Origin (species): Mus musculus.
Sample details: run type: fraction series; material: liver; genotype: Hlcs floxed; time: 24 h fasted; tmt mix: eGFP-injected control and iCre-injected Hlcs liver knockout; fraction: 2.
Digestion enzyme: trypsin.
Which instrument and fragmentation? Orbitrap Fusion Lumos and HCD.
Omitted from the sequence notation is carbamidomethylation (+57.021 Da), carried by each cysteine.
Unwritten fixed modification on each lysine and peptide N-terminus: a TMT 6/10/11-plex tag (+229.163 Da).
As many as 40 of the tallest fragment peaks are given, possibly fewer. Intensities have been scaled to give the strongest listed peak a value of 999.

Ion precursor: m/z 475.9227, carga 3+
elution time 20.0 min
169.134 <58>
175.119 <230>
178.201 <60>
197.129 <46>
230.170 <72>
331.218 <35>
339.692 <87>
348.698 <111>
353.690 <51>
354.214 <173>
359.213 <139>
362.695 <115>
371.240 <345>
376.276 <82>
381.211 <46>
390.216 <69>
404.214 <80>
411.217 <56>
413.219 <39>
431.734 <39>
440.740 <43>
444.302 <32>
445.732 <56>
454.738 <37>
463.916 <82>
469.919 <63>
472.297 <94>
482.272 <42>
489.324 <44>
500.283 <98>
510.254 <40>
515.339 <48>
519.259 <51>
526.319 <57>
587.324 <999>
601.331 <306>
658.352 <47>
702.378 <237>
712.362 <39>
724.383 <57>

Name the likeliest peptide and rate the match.
ELDHTTEPVR (firm, 99%)

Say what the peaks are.
int. PV-CO = 169.134, y1 = 175.119, int. PV = 197.129, tag ion = 230.170, a1 = 331.218, b4-H2O^2 = 353.690, y3-NH3 = 354.214, b1 = 359.213, b4^2 = 362.695, y3 = 371.240, b5-H2O^2 = 404.214, y7-H2O^2 = 411.217, b5^2 = 413.219, a2 = 444.302, b6-H2O^2 = 454.738, parent-H2O^3 = 469.919, b2 = 472.297, y4-H2O = 482.272, y4 = 500.283, b7-H2O^2 = 519.259, b3 = 587.324, y5 = 601.331, y6 = 702.378, b4 = 724.383

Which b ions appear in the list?
b1, b2, b3, b4 and b5.